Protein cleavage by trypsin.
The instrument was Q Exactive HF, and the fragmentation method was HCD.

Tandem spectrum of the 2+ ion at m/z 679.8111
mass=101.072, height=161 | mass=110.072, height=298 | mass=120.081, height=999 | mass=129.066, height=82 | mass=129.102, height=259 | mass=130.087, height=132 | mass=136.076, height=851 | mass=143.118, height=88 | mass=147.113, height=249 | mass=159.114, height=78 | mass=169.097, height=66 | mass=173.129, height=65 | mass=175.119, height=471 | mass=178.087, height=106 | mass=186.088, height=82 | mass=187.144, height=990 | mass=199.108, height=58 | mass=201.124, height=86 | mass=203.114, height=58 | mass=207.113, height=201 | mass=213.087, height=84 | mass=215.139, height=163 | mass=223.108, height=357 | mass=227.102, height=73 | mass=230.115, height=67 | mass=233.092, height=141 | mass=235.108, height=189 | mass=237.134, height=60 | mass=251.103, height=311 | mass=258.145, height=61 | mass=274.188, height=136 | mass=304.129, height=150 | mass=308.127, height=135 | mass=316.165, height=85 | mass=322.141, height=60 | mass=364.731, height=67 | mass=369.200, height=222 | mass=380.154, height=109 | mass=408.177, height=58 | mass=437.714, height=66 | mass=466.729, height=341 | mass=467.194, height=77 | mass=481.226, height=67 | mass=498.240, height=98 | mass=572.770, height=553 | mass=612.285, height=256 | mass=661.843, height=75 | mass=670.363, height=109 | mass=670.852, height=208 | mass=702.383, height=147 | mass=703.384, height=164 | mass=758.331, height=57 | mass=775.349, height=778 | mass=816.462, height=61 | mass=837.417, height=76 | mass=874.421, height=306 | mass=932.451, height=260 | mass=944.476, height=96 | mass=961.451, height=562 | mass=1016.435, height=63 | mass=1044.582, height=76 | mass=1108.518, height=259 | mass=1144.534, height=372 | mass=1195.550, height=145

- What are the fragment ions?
  175.119: y1+ +R
369.200: y3+ +GH
498.240: y4+ +E
612.285: y5+ +N
775.349: y6+ +Y
874.421: y7+ +V
437.714: y7++
961.451: y8+ +S
481.226: y8++
1108.518: y9+ +F
1195.550: y10+ +S
251.103: b2+ +YS
233.092: b2-H2O+
467.194: b4-H2O+
223.108: a2+
207.113: int(SF-CO)
235.108: int(SF)
304.129: int(SFS-H2O)
322.141: int(SFS)
110.072: H immonium
120.081: F immonium
136.076: Y immonium

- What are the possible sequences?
  #1 YSFSVYNEGHR 0.99

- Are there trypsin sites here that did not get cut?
  None were missed.

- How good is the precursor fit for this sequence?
  +1.9 ppm, based on a calculated m/z of 679.8098.

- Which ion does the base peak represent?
  m/z: 120.081 | Ion: F immonium | Description: the immonium ion of phenylalanine

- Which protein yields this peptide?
  GPI inositol-deacylase (pgap-1, Q22561, Caenorhabditis elegans), residues 74 to 84.